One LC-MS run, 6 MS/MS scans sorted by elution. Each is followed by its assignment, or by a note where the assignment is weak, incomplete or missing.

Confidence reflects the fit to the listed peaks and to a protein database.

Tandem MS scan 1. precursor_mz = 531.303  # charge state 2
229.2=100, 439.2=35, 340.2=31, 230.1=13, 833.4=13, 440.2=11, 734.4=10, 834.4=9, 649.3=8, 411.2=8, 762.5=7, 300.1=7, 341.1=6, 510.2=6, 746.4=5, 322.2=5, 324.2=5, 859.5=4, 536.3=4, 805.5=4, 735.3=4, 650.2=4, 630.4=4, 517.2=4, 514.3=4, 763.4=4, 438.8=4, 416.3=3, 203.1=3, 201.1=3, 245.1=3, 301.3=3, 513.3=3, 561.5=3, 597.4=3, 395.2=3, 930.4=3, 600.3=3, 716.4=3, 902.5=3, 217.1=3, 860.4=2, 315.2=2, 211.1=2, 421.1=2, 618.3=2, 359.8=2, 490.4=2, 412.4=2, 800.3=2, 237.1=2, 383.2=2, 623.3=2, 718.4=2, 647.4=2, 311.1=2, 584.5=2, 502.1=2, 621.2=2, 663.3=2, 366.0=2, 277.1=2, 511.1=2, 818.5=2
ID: DSHVPILAPL
Confidence: 0.99
Runners-up: nothing close
Modified residues: none
Calculated monoisotopic mass: 1060.5917 Da
Share of listed intensity explained: 67%
Bonds covered: 7 of 9
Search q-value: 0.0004
Observed mass: 1060.591 Da
Order not fixed by the main ion series: D1-S2, P9-L10
Labelled peaks:
229.2=100 <y2+>, 439.2=35 <b4+>, 340.2=31 <b3+>, 230.1=13 <?>, 833.4=13 <b8+>, 440.2=11 <b4+ isotope>, 734.4=10 <a7+>, 834.4=9 <?>, 649.3=8 <b6+>, 411.2=8 <a4+>, 762.5=7 <b7+>, 300.1=7 <y3+>, 341.1=6 <?>, 510.2=6 <?>, 746.4=5 <?>, 322.2=5 <b3-H2O+>, 324.2=5 <?>, 859.5=4 <y8+>, 536.3=4 <b5+>, 805.5=4 <a8+>, 735.3=4 <?>, 650.2=4 <b6+ isotope>, 630.4=4 <?>, 517.2=4 <?>, 514.3=4 <?>, 763.4=4 <b7+ isotope>, 438.8=4 <?>, 416.3=3 <?>, 203.1=3 <b2+>, 201.1=3 <?>, 245.1=3 <?>, 301.3=3 <?>, 513.3=3 <?>, 561.5=3 <?>, 597.4=3 <?>, 395.2=3 <y4-H2O+>, 930.4=3 <?>, 600.3=3 <?>, 716.4=3 <?>, 902.5=3 <a9+>, 217.1=3 <?>, 860.4=2 <y8+ isotope>, 315.2=2 <?>, 211.1=2 <y2-H2O+>, 421.1=2 <b4-H2O+>, 618.3=2 <?>, 359.8=2 <?>, 490.4=2 <?>, 412.4=2 <?>, 800.3=2 <?>, 237.1=2 <?>, 383.2=2 <?>, 623.3=2 <?>, 718.4=2 <?>, 647.4=2 <?>, 311.1=2 <?>, 584.5=2 <?>, 502.1=2 <?>, 621.2=2 <?>, 663.3=2 <?>, 366.0=2 <?>, 277.1=2 <?>, 511.1=2 <?>, 818.5=2 <?>

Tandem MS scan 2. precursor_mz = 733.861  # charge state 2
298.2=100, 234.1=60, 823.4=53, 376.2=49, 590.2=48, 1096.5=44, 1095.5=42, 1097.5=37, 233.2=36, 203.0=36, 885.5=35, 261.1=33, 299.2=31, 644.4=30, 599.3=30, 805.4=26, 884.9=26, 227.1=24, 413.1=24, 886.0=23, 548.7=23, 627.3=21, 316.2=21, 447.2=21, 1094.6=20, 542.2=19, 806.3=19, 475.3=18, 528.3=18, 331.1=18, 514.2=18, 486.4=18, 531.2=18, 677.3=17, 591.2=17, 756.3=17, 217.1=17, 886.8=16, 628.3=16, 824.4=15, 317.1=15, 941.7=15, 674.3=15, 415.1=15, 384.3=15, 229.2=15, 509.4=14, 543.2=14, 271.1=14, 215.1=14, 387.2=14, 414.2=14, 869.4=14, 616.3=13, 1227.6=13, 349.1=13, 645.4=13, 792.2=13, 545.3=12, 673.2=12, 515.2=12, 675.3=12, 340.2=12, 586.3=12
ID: LFVGNLPYDVDSQ
Confidence: 0.75
Runners-up: nothing close
Observed mass: 1465.707 Da
Labelled peaks:
298.2=100 <?>, 234.1=60 <y2+>, 823.4=53 <y7+>, 376.2=49 <?>, 590.2=48 <?>, 1096.5=44 <?>, 1095.5=42 <?>, 1097.5=37 <?>, 233.2=36 <a2+>, 203.0=36 <?>, 885.5=35 <?>, 261.1=33 <b2+>, 299.2=31 <?>, 644.4=30 <b6+>, 599.3=30 <?>, 805.4=26 <y7-H2O+>, 884.9=26 <?>, 227.1=24 <?>, 413.1=24 <?>, 886.0=23 <?>, 548.7=23 <?>, 627.3=21 <b6-NH3+>, 316.2=21 <?>, 447.2=21 <?>, 1094.6=20 <?>, 542.2=19 <?>, 806.3=19 <?>, 475.3=18 <?>, 528.3=18 <?>, 331.1=18 <y3-H2O+>, 514.2=18 <b5-NH3+>, 486.4=18 <?>, 531.2=18 <b5+>, 677.3=17 <?>, 591.2=17 <?>, 756.3=17 <?>, 217.1=17 <y2-NH3+>, 886.8=16 <?>, 628.3=16 <?>, 824.4=15 <y7+ isotope>, 317.1=15 <?>, 941.7=15 <?>, 674.3=15 <?>, 415.1=15 <?>, 384.3=15 <?>, 229.2=15 <?>, 509.4=14 <?>, 543.2=14 <?>, 271.1=14 <?>, 215.1=14 <?>, 387.2=14 <?>, 414.2=14 <?>, 869.4=14 <?>, 616.3=13 <?>, 1227.6=13 <?>, 349.1=13 <y3+>, 645.4=13 <b6+ isotope>, 792.2=13 <?>, 545.3=12 <?>, 673.2=12 <?>, 515.2=12 <?>, 675.3=12 <?>, 340.2=12 <?>, 586.3=12 <?>

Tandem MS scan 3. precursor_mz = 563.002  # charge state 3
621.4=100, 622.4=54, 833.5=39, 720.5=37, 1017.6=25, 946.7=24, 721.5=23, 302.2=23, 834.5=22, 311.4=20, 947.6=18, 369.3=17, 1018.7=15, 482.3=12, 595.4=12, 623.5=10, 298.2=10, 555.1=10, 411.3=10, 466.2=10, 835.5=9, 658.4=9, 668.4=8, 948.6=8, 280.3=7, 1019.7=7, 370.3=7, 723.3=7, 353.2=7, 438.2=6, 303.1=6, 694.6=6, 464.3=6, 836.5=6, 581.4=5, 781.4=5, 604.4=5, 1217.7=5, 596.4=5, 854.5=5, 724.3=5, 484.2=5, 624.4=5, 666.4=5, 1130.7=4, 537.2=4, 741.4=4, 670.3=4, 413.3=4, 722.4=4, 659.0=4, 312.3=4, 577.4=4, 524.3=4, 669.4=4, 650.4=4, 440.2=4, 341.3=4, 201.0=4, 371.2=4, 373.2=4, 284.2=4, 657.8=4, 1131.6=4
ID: SVDAPSLALLVPIVHR
Confidence: 0.99
Runners-up: nothing close
Modified residues: none
Calculated monoisotopic mass: 1685.9828 Da
Share of listed intensity explained: 61%
Bonds covered: 11 of 15
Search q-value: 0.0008
Observed mass: 1685.984 Da
Order not fixed by the main ion series: S1-D3, V14-R16
Labelled peaks:
621.4=100 <y5+>, 622.4=54 <y5+ isotope>, 833.5=39 <y7+>, 720.5=37 <y6+>, 1017.6=25 <y9+>, 946.7=24 <y8+>, 721.5=23 <?>, 302.2=23 <b3+>, 834.5=22 <y7+ isotope>, 311.4=20 <y5++>, 947.6=18 <y8+ isotope>, 369.3=17 <?>, 1018.7=15 <y9+ isotope>, 482.3=12 <?>, 595.4=12 <?>, 623.5=10 <?>, 298.2=10 <?>, 555.1=10 <?>, 411.3=10 <y3+>, 466.2=10 <?>, 835.5=9 <?>, 658.4=9 <y12++>, 668.4=8 <?>, 948.6=8 <?>, 280.3=7 <?>, 1019.7=7 <?>, 370.3=7 <?>, 723.3=7 <?>, 353.2=7 <?>, 438.2=6 <?>, 303.1=6 <?>, 694.6=6 <?>, 464.3=6 <?>, 836.5=6 <?>, 581.4=5 <?>, 781.4=5 <?>, 604.4=5 <y5-NH3+>, 1217.7=5 <y11+>, 596.4=5 <?>, 854.5=5 <b9+>, 724.3=5 <?>, 484.2=5 <?>, 624.4=5 <?>, 666.4=5 <?>, 1130.7=4 <y10+>, 537.2=4 <?>, 741.4=4 <b8+>, 670.3=4 <b7+>, 413.3=4 <?>, 722.4=4 <?>, 659.0=4 <?>, 312.3=4 <?>, 577.4=4 <?>, 524.3=4 <y4+>, 669.4=4 <?>, 650.4=4 <?>, 440.2=4 <?>, 341.3=4 <?>, 201.0=4 <?>, 371.2=4 <?>, 373.2=4 <b4+>, 284.2=4 <b3-H2O+>, 657.8=4 <?>, 1131.6=4 <y10+ isotope>

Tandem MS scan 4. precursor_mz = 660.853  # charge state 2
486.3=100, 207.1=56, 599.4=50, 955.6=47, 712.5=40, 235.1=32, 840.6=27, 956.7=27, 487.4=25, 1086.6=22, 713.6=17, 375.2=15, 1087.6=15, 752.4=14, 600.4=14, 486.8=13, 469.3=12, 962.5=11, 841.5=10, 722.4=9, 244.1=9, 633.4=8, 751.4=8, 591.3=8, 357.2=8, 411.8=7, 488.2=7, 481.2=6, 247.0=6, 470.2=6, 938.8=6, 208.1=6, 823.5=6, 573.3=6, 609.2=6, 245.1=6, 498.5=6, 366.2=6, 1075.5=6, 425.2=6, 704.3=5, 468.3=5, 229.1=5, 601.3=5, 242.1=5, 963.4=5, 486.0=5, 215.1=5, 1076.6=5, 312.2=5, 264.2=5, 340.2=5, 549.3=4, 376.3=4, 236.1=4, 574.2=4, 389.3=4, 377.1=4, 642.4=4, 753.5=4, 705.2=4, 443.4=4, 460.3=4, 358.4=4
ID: SFMDQLIPTIR
Confidence: 0.99
Runners-up: nothing close
Modified residues: none
Calculated monoisotopic mass: 1319.6908 Da
Share of listed intensity explained: 66%
Bonds covered: 7 of 10
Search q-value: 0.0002
Observed mass: 1319.691 Da
Order not fixed by the main ion series: S1-F2, T9-R11
Labelled peaks:
486.3=100 <y4+>, 207.1=56 <a2+>, 599.4=50 <y5+>, 955.6=47 <y8+>, 712.5=40 <y6+>, 235.1=32 <b2+>, 840.6=27 <y7+>, 956.7=27 <y8+ isotope>, 487.4=25 <?>, 1086.6=22 <y9+>, 713.6=17 <y6+ isotope>, 375.2=15 <?>, 1087.6=15 <y9+ isotope>, 752.4=14 <?>, 600.4=14 <y5+ isotope>, 486.8=13 <?>, 469.3=12 <y4-NH3+ or y8-H2O++>, 962.5=11 <?>, 841.5=10 <y7+ isotope>, 722.4=9 <b6+>, 244.1=9 <?>, 633.4=8 <?>, 751.4=8 <?>, 591.3=8 <b5-H2O+>, 357.2=8 <?>, 411.8=7 <?>, 488.2=7 <?>, 481.2=6 <b4+>, 247.0=6 <?>, 470.2=6 <?>, 938.8=6 <?>, 208.1=6 <?>, 823.5=6 <y7-NH3+>, 573.3=6 <?>, 609.2=6 <b5+>, 245.1=6 <?>, 498.5=6 <?>, 366.2=6 <b3+>, 1075.5=6 <?>, 425.2=6 <?>, 704.3=5 <b6-H2O+>, 468.3=5 <y4-H2O+>, 229.1=5 <?>, 601.3=5 <?>, 242.1=5 <?>, 963.4=5 <?>, 486.0=5 <?>, 215.1=5 <?>, 1076.6=5 <?>, 312.2=5 <?>, 264.2=5 <?>, 340.2=5 <?>, 549.3=4 <?>, 376.3=4 <?>, 236.1=4 <?>, 574.2=4 <?>, 389.3=4 <y3+>, 377.1=4 <?>, 642.4=4 <?>, 753.5=4 <?>, 705.2=4 <?>, 443.4=4 <?>, 460.3=4 <?>, 358.4=4 <?>

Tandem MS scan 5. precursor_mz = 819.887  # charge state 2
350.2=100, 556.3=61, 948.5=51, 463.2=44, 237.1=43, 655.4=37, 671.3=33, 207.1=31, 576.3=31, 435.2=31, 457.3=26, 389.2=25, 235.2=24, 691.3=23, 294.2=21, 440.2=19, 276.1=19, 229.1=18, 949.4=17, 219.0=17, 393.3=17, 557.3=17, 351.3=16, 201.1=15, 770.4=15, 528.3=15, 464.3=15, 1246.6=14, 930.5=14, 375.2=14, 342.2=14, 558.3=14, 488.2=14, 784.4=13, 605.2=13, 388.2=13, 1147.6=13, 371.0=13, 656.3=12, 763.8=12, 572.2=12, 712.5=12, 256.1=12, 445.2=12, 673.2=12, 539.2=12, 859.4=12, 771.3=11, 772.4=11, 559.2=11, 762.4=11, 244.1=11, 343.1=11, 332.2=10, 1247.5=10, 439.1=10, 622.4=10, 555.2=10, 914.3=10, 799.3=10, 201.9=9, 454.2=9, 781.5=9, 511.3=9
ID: SFDLLDPASSNVVGSM
Confidence: 0.99
Runners-up: nothing close
Modified residues: none
Calculated monoisotopic mass: 1637.7607 Da
Share of listed intensity explained: 50%
Bonds covered: 10 of 15
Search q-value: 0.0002
Observed mass: 1637.759 Da
Order not fixed by the main ion series: S1-F2, P7-A8, S9-N11, S15-M16
Labelled peaks:
350.2=100 <b3+>, 556.3=61 <?>, 948.5=51 <y10+>, 463.2=44 <b4+>, 237.1=43 <y2+>, 655.4=37 <?>, 671.3=33 <?>, 207.1=31 <a2+>, 576.3=31 <b5+>, 435.2=31 <a4+>, 457.3=26 <?>, 389.2=25 <?>, 235.2=24 <b2+>, 691.3=23 <b6+>, 294.2=21 <y3+>, 440.2=19 <?>, 276.1=19 <y3-H2O+>, 229.1=18 <?>, 949.4=17 <y10+ isotope>, 219.0=17 <?>, 393.3=17 <y4+>, 557.3=17 <?>, 351.3=16 <b3+ isotope>, 201.1=15 <?>, 770.4=15 <b7-H2O+>, 528.3=15 <?>, 464.3=15 <b4+ isotope>, 1246.6=14 <b12+>, 930.5=14 <y10-H2O+>, 375.2=14 <y4-H2O+>, 342.2=14 <?>, 558.3=14 <?>, 488.2=14 <?>, 784.4=13 <?>, 605.2=13 <?>, 388.2=13 <?>, 1147.6=13 <b11+>, 371.0=13 <?>, 656.3=12 <?>, 763.8=12 <?>, 572.2=12 <?>, 712.5=12 <?>, 256.1=12 <?>, 445.2=12 <b4-H2O+>, 673.2=12 <?>, 539.2=12 <?>, 859.4=12 <b8+>, 771.3=11 <?>, 772.4=11 <?>, 559.2=11 <?>, 762.4=11 <y8-H2O+>, 244.1=11 <?>, 343.1=11 <?>, 332.2=10 <b3-H2O+>, 1247.5=10 <b12+ isotope>, 439.1=10 <?>, 622.4=10 <?>, 555.2=10 <?>, 914.3=10 <?>, 799.3=10 <?>, 201.9=9 <?>, 454.2=9 <?>, 781.5=9 <?>, 511.3=9 <?>

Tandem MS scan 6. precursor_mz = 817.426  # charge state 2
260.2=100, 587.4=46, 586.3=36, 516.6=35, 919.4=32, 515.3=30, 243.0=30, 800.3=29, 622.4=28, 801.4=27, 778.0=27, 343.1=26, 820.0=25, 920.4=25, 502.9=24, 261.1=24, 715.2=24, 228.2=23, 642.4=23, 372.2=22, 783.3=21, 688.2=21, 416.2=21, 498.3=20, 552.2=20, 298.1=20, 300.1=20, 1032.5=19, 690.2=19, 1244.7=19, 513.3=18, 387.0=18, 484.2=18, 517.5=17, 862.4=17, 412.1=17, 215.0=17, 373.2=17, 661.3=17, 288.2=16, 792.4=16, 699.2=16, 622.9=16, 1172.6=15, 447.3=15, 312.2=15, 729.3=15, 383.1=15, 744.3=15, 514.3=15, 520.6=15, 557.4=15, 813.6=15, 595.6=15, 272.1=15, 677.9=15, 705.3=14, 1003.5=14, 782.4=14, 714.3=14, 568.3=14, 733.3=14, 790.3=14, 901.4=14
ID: TGEQVAFEGIASAIIQ
Confidence: 0.99
Runners-up: nothing close
Modified residues: none
Calculated monoisotopic mass: 1632.8359 Da
Share of listed intensity explained: 29%
Bonds covered: 9 of 15
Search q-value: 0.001
Observed mass: 1632.837 Da
Order not fixed by the main ion series: T1-E3, A11-A13, I14-Q16
Labelled peaks:
260.2=100 <y2+ or a3+>, 587.4=46 <?>, 586.3=36 <b6+>, 516.6=35 <?>, 919.4=32 <b9+>, 515.3=30 <b5+>, 243.0=30 <?>, 800.3=29 <?>, 622.4=28 <?>, 801.4=27 <?>, 778.0=27 <?>, 343.1=26 <?>, 820.0=25 <?>, 920.4=25 <?>, 502.9=24 <?>, 261.1=24 <?>, 715.2=24 <?>, 228.2=23 <?>, 642.4=23 <?>, 372.2=22 <?>, 783.3=21 <?>, 688.2=21 <?>, 416.2=21 <b4+>, 498.3=20 <b5-NH3+>, 552.2=20 <?>, 298.1=20 <?>, 300.1=20 <?>, 1032.5=19 <b10+>, 690.2=19 <?>, 1244.7=19 <?>, 513.3=18 <y5-H2O+>, 387.0=18 <?>, 484.2=18 <?>, 517.5=17 <?>, 862.4=17 <b8+>, 412.1=17 <?>, 215.0=17 <?>, 373.2=17 <y3+>, 661.3=17 <?>, 288.2=16 <b3+>, 792.4=16 <?>, 699.2=16 <?>, 622.9=16 <?>, 1172.6=15 <b12-H2O+>, 447.3=15 <?>, 312.2=15 <?>, 729.3=15 <?>, 383.1=15 <?>, 744.3=15 <?>, 514.3=15 <?>, 520.6=15 <?>, 557.4=15 <?>, 813.6=15 <?>, 595.6=15 <?>, 272.1=15 <?>, 677.9=15 <?>, 705.3=14 <a7+>, 1003.5=14 <?>, 782.4=14 <?>, 714.3=14 <?>, 568.3=14 <b6-H2O+>, 733.3=14 <b7+>, 790.3=14 <?>, 901.4=14 <y9+ or b9-H2O+>

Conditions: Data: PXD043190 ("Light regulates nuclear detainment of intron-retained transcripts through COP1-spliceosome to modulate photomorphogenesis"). The biological source of the sample is Arabidopsis thaliana. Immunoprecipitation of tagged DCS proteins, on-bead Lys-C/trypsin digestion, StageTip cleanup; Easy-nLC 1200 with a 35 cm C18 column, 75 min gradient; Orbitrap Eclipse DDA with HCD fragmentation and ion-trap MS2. Sample conditions: genotype: DCS6 overexpression (YFP tag); treatment: immunoprecipitation bait DCS6 (YFP tag). For digestion, trypsin was used. Which fragmentation method? HCD. Fragment masses are of low resolution, good to about 0.5 m/z.